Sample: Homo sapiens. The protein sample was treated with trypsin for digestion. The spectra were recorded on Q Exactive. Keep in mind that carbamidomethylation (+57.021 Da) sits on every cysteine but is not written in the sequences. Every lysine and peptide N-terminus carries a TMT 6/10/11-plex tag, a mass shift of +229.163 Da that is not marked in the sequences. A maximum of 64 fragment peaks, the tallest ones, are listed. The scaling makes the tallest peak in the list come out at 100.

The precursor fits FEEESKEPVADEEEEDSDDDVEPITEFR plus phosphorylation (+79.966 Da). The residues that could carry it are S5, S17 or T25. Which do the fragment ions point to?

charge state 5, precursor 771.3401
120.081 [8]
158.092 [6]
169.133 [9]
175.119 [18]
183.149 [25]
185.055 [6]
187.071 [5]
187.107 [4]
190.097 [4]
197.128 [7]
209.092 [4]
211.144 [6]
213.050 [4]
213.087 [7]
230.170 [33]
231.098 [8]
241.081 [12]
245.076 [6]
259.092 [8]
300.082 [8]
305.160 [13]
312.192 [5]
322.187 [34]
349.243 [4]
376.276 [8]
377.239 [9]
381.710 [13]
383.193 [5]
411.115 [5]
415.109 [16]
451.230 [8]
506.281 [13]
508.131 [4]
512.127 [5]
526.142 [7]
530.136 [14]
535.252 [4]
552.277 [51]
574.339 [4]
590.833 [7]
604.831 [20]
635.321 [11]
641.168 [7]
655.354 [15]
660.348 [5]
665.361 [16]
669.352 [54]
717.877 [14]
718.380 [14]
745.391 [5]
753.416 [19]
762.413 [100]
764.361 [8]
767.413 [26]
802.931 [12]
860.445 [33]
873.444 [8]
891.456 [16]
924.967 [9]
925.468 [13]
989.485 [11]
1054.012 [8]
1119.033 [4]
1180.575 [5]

The ions y(4) at 552.277, y(6) at 762.413 and y(7) at 891.456 fit S17 and not T25. On the basis of b(7) 2+ at 669.352, b(9) 2+ at 767.413 and b(11) 2+ at 860.445, the site that fits is S17, not S5. The peptide is FEEESKEPVADEEEEDS(+79.97)DDDVEPITEFR, with the modification on S17.

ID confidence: confident, 99%
Peaks accounted for: [(120.08, "F immonium"), (158.09, "y(1)-NH3"), (169.13, "internal PV-CO"), (175.12, "y(1)"), (183.15, "internal PI-CO"), (187.07, "internal AD"), (197.13, "internal PV"), (211.14, "internal PI"), (213.09, "internal TE-H2O"), (230.17, "intact tag"), (231.10, "internal TE"), (241.08, "internal EE-H2O"), (245.08, "internal DE"), (259.09, "internal EE"), (305.16, "y(2)-NH3"), (312.19, "internal PIT"), (322.19, "y(2)"), (349.24, "a(1)"), (377.24, "b(1)"), (381.71, "y(6) 2+"), (383.19, "internal PVAD"), (451.23, "y(3)"), (506.28, "b(2)"), (535.25, "y(4)-NH3"), (552.28, "y(4)"), (574.34, "internal ESK"), (604.83, "b(6) 2+"), (635.32, "b(3)"), (660.35, "b(7)-H2O 2+"), (665.36, "y(5)"), (669.35, "b(7) 2+"), (717.88, "b(8) 2+"), (718.38, "b(8) 2+ iso1"), (745.39, "y(6)-NH3"), (762.41, "y(6)"), (764.36, "b(4)"), (767.41, "b(9) 2+"), (802.93, "b(10) 2+"), (860.45, "b(11) 2+"), (873.44, "y(7)-H2O"), (891.46, "y(7)"), (924.97, "b(12) 2+"), (925.47, "b(12) 2+ iso1"), (989.49, "b(13) 2+"), (1054.01, "b(14) 2+")]